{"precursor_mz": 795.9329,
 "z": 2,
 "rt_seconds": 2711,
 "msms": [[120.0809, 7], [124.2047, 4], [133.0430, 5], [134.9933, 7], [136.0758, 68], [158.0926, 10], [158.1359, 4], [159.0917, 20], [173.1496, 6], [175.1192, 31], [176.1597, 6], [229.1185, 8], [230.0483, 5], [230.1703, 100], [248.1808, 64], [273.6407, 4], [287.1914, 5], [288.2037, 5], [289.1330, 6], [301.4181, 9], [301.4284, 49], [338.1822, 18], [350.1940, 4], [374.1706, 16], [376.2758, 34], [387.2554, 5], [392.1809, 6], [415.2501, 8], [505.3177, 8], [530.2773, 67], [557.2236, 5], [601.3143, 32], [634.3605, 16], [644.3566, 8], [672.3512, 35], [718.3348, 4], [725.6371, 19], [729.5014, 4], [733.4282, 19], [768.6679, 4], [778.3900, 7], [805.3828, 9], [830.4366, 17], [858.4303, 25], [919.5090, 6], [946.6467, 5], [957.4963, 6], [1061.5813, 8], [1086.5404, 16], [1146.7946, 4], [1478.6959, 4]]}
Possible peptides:
1) [+229.1629]-GQDAAWVEEK[+229.1629]: 0.99
Modified residues: a TMT 6/10/11-plex tag on the N-terminus and a TMT 6/10/11-plex tag on K10
Calculated monoisotopic mass: 1589.8455 Da
Intensity explained: 51%
Bond coverage: 9 of 9
Source protein: Janus kinase and microtubule-interacting protein 1 (Jakmip1, Q8BVL9)
Protein positions: 547-556
Precursor neutral mass: 1589.851 Da
Fragment assignments: cleaved tag at 230.1703, b3 at 530.2773, b5 at 672.3512, y1 at 376.2758, b4 at 601.3143, b6 at 858.4303, imm(W) at 159.0917, y4 at 733.4282, a6 at 830.4366, y3 at 634.3605, b8 at 1086.5404, y2 at 505.3177, y7 at 1061.5813, b2 at 415.2501, a5 at 644.3566, b7 at 957.4963, y5 at 919.5090, a2 at 387.2554, b1 at 287.1914

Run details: The analysed material came from Mus musculus. Sample conditions: run type: fraction series; material: hippocampus; time: 12 months of age; extract: RIPA-insoluble fraction (8 M urea, 2% SDS); tmt mix: wild type and N40K transgenic; fraction: 28. Digestion of the proteins employed trypsin. Setup: Q Exactive HF, HCD.